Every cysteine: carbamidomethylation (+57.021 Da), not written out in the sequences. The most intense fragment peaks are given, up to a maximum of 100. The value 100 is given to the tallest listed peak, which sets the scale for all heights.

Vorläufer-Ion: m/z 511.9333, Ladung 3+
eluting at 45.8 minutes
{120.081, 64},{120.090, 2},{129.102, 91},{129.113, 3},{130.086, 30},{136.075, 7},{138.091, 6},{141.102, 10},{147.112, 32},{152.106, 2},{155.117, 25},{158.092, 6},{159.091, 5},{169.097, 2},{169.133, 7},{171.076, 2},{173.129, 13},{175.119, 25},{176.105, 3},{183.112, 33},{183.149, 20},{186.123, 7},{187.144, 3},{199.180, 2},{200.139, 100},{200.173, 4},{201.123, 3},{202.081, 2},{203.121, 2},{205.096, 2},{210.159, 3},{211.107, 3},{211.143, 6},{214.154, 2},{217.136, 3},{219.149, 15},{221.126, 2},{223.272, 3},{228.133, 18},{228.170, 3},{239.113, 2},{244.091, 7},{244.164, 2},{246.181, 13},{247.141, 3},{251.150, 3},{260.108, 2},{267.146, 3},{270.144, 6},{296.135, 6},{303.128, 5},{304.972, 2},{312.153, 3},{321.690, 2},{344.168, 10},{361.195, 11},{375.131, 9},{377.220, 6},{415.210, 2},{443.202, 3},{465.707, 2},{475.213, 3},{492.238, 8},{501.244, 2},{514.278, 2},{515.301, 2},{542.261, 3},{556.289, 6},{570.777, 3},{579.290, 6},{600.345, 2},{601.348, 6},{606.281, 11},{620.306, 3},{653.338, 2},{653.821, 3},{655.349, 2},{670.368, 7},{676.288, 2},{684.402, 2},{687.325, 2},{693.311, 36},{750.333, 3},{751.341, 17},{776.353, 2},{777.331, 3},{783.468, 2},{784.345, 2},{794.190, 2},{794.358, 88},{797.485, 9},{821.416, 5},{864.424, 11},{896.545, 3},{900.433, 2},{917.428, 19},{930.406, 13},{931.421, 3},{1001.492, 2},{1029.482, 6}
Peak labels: y1+ 147.112; y2+ 246.181; y3+ 377.220; y5+ 620.306; y6+ 751.341; y7+ 864.424; y8+ 1001.492; y8++ 501.244; y11++ 653.821; b2+ 228.170; b6+ 670.368; b10++ 579.290; y1-H2O+ 129.102; y1-NH3+ 130.086; y4-NH3+ 475.213; y8-H2O++ 492.238; b2-H2O+ 210.159; b2-NH3+ 211.143; b5-H2O+ 515.301; b6-NH3+ 653.338; b10-NH3++ 570.777; a2+ 200.173; int(GTH) 296.135; int(MQD) 375.131; int(FGTH) 443.202; imm(F) 120.081
Call: KVFGTHLMQDMVK
ID confidence: confident, 99%
Precursor error: -4.1 ppm; Intensity explained: 35%; Bond coverage: 8 of 12; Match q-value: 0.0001; Taxon: Mus musculus; Stretches of unproven order: K1-V2, F3-T5, Q9-D10

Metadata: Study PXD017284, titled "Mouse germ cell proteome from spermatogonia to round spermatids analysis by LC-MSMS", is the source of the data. Species sampled: Mus musculus. Lysis in urea/thiourea/SDS buffer, DTT reduction, IAM alkylation, trypsin digestion; high-pH reversed-phase fractionation into five fractions; Ultimate 3000 nanoLC with Q Exactive HF data-dependent MS/MS. Cleaved with trypsin. These are HCD spectra acquired on Q Exactive HF.